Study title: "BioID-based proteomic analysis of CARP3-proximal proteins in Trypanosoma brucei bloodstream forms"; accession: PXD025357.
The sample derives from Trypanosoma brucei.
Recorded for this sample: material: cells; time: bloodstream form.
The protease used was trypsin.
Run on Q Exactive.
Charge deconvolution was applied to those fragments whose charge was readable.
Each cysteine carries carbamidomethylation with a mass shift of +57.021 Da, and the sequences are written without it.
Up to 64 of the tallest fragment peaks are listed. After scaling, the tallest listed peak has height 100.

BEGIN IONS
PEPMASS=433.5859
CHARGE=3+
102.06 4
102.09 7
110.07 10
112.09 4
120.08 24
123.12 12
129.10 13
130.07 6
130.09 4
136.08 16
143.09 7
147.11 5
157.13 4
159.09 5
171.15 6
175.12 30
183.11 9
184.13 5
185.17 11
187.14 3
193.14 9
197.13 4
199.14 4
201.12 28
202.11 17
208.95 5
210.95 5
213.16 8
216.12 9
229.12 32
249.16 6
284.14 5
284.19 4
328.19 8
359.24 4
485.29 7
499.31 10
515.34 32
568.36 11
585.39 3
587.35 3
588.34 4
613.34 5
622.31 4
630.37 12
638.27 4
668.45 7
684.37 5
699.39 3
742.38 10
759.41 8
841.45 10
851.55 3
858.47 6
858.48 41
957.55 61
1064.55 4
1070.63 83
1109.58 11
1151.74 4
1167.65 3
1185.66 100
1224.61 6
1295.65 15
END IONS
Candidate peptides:
1. IDIVVEDALRR [near certain, 99%]
Mods: none | Formula: C56H99N17O18 | Share of listed intensity explained: 62% | Cleavages seen: 8 of 10 | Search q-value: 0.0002 | From protein: threonine--tRNA ligase (Tb05.28F8.150, Q57W54) | Protein positions: 569-579 | Protein's organism: Trypanosoma brucei | Observed mass: 1297.736 Da | Order taken from the database: A8-R10
Fragment ions:
ion	m/z
y1	175.12
y4	515.34
y5	630.37
y6	759.41
y7	858.48
y8	957.55
y9	1070.63
y10	1185.66
b2	229.12
y5-NH3	613.34
y6-NH3	742.38
y7-NH3	841.45
y10-H2O	1167.65
a2	201.12
internal VV-CO	171.15
internal IV-CO	185.17
internal VV	199.14
internal IV	213.16
internal DIV	328.19
immonium E	102.06
immonium R-NH3	112.09